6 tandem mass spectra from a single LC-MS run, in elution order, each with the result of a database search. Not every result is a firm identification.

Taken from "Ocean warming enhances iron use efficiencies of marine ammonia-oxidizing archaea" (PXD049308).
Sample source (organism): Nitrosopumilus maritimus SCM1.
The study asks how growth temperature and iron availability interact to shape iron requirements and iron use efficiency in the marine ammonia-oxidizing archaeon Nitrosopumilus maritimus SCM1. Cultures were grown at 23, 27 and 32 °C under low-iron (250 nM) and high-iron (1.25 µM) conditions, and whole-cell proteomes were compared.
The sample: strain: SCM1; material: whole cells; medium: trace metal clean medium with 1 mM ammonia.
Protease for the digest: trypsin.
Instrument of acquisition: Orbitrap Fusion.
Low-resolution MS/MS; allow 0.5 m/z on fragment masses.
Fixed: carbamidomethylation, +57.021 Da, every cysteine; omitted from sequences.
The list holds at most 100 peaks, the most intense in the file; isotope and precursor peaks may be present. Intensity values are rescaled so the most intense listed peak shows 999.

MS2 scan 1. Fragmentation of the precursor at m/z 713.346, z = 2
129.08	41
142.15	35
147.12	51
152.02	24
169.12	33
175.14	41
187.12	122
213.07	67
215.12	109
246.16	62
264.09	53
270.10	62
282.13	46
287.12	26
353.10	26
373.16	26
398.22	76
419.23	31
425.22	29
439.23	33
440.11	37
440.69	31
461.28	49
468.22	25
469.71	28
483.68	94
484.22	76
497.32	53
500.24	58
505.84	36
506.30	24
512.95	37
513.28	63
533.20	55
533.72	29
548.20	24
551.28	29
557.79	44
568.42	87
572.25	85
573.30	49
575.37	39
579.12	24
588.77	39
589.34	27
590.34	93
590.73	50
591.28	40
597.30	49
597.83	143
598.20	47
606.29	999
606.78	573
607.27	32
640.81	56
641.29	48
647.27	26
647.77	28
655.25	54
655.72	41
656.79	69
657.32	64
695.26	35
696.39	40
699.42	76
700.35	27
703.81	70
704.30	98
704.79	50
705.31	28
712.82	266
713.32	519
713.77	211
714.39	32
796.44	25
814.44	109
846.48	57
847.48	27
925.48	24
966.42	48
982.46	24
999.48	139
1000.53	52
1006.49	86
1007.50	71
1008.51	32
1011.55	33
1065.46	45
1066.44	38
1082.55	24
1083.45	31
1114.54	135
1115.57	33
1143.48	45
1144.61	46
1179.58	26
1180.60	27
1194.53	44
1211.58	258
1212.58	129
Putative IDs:
  LTPDGQDMANHVK | secure
Fragment assignments: y1 at 147.12, y2 at 246.16, y4 at 497.32, y5 at 568.42, y6 at 699.42, y7 at 814.44, y9 at 999.48, y10 at 1114.54, y11 at 1211.58, y11++ at 606.29, b2 at 215.12, b5 at 484.22, b11 at 1180.60, y5-NH3 at 551.28, y7-H2O at 796.44, y8-NH3 at 925.48, y9-NH3 at 982.46, y11-NH3 at 1194.53, a2 at 187.12, p-H2O++ at 704.30, y6 isotope at 700.35, y9 isotope at 1000.53, y10 isotope at 1115.57, y11 isotope at 1212.58

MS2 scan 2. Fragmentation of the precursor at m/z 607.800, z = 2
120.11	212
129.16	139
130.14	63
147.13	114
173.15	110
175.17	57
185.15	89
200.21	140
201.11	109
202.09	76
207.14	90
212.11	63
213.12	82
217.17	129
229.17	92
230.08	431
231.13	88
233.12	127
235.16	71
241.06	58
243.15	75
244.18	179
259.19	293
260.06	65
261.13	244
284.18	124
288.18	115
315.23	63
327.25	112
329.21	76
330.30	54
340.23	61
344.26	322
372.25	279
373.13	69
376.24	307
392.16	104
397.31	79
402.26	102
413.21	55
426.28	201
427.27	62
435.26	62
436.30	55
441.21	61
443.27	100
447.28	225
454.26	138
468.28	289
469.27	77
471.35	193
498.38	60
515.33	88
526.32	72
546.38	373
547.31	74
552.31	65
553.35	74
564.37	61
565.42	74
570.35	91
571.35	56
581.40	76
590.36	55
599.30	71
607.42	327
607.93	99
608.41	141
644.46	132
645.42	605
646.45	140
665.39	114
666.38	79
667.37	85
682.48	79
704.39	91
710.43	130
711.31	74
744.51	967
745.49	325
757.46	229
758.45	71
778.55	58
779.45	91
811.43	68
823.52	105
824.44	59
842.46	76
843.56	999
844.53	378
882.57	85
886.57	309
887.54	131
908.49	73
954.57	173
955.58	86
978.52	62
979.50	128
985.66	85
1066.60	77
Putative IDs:
  MEMLEIPSHK | probable
Fragment assignments: y1 at 147.13, y2 at 284.18, y4 at 468.28, y5 at 581.40, y6 at 710.43, y7 at 823.52, y8 at 954.57, b2 at 261.13, b3 at 392.16, y1-H2O at 129.16, y5-NH3 at 564.37, y9-NH3 at 1066.60, b2-H2O at 243.15, a2 at 233.12, y4 isotope at 469.27, y6 isotope at 711.31, y7 isotope at 824.44, y8 isotope at 955.58

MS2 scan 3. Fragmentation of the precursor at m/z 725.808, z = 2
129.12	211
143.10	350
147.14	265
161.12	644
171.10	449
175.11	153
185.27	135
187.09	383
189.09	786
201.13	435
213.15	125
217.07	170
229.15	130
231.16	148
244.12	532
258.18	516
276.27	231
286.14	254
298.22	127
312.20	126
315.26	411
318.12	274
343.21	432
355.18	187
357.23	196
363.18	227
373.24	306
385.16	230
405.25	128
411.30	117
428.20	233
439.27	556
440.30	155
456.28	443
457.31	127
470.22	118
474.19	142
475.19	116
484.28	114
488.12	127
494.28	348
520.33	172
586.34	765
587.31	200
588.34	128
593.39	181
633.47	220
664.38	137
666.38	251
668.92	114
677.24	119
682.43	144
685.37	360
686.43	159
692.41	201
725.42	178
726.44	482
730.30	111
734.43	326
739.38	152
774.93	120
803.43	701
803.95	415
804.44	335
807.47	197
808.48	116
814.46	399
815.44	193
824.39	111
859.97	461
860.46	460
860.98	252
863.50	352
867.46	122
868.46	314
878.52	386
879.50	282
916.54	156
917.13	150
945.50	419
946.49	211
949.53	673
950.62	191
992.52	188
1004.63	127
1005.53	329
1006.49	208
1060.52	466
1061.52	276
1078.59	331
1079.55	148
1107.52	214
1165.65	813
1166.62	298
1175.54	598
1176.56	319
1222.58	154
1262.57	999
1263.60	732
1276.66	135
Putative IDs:
  STSDDMEVFYEK | secure
Fragment assignments: y1 at 147.14, y3 at 439.27, y4 at 586.34, y5 at 685.37, y6 at 814.46, y7 at 945.50, y8 at 1060.52, y9 at 1175.54, y10 at 1262.57, y11++ at 682.43, b2 at 189.09, y1-H2O at 129.12, b2-H2O at 171.10, b3-H2O at 258.18, b4-H2O at 373.24, b5-H2O at 488.12, a2 at 161.12, a4 at 363.18, y2 or b3 at 276.27, y3 isotope at 440.30, y4 isotope at 587.31, y5 isotope at 686.43, y6 isotope at 815.44, y7 isotope at 946.49, y8 isotope at 1061.52, y9 isotope at 1176.56, y10 isotope at 1263.60

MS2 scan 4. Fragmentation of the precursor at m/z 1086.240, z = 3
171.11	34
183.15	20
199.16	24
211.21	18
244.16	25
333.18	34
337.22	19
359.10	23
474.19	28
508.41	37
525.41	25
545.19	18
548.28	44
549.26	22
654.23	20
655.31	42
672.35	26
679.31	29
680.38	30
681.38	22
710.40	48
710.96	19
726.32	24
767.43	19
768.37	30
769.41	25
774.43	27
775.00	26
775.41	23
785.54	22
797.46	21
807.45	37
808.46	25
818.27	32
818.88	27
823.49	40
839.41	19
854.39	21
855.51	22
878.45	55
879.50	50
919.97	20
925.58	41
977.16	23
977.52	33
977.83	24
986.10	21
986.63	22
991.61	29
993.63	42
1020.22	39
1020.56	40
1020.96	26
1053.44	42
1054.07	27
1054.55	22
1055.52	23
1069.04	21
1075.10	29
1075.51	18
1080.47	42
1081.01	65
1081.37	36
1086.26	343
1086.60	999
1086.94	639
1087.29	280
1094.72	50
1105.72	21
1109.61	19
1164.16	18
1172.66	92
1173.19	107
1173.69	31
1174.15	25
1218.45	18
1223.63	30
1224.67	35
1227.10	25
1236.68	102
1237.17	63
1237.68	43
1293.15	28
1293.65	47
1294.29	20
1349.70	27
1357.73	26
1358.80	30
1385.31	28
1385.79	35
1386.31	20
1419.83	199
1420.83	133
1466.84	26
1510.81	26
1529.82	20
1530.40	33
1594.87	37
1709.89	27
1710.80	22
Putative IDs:
  VVENTEIKPVENIEDKPVETGILSDSVFR | secure
Fragment assignments: y3++ at 211.21, y4 at 508.41, y6 at 710.40, y7 at 823.49, y9 at 993.63, y10 at 1094.72, y11 at 1223.63, y13 at 1419.83, y21++ at 1172.66, y22++ at 1236.68, y24++ at 1357.73, y27++ at 1529.82, y27+++ at 1020.56, b2 at 199.16, b6 at 672.35, b7 at 785.54, b10 at 1109.61, b14 at 1594.87, b15 at 1709.89, b15++ at 855.51, b7-H2O at 767.43, p-H2O+++ at 1080.47, y13 isotope at 1420.83, b15 isotope at 1710.80

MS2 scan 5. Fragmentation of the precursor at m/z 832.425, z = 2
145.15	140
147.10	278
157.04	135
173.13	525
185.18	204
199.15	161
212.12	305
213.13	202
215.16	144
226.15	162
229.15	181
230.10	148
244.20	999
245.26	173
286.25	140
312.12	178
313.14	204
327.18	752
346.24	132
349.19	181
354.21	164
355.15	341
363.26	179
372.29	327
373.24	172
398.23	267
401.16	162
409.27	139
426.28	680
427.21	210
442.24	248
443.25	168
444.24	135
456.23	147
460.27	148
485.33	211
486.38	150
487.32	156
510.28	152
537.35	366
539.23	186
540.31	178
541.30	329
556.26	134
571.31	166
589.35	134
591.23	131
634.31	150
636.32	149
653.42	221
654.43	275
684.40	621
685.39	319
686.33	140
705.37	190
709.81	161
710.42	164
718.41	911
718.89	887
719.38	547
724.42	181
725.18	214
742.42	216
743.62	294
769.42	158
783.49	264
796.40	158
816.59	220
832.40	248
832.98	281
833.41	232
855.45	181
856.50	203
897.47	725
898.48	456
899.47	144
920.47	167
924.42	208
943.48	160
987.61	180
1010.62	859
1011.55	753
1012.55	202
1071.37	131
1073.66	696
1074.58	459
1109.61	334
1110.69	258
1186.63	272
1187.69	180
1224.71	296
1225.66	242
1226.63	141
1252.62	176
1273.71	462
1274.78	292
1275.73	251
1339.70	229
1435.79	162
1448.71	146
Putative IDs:
  IDPNDVINVFGMTTK | secure
Fragment assignments: y1 at 147.10, y3 at 349.19, y5 at 537.35, y6 at 684.40, y7 at 783.49, y8 at 897.47, y9 at 1010.62, y10 at 1109.61, y11 at 1224.71, y13 at 1435.79, y13++ at 718.41, b2 at 229.15, b6 at 654.43, b6-H2O at 636.32, y6 isotope at 685.39, y8 isotope at 898.48, y10 isotope at 1110.69, y11 isotope at 1225.66

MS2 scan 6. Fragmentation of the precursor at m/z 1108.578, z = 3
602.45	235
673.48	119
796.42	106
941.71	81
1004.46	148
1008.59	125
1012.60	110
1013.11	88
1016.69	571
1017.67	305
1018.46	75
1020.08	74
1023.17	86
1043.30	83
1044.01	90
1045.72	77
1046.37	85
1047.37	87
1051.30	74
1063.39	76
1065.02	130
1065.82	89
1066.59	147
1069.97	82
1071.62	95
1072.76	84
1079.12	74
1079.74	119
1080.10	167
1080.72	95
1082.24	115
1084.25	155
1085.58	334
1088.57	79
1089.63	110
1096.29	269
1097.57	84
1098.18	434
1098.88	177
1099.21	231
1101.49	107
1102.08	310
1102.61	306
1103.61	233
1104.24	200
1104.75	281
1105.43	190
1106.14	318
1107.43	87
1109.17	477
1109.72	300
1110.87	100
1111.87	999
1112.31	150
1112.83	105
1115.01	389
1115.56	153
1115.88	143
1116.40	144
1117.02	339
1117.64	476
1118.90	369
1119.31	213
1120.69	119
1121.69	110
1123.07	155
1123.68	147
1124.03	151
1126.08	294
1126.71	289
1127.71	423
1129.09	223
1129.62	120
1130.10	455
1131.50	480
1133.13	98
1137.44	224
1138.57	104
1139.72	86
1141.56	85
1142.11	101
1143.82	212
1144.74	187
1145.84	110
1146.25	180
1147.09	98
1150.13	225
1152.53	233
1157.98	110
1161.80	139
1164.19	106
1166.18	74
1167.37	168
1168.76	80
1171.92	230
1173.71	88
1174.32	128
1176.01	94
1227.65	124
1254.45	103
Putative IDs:
  DALSSDVATVIDIPIDPEEDVLPFVAPGTSLK | uncertain
Fragment assignments: y6 at 602.45, y7 at 673.48, y10 at 1016.69, y11 at 1129.62, y19++ at 1012.60, y21++ at 1126.71, b21++ at 1098.18, p-H2O+++ at 1102.61, y10 isotope at 1017.67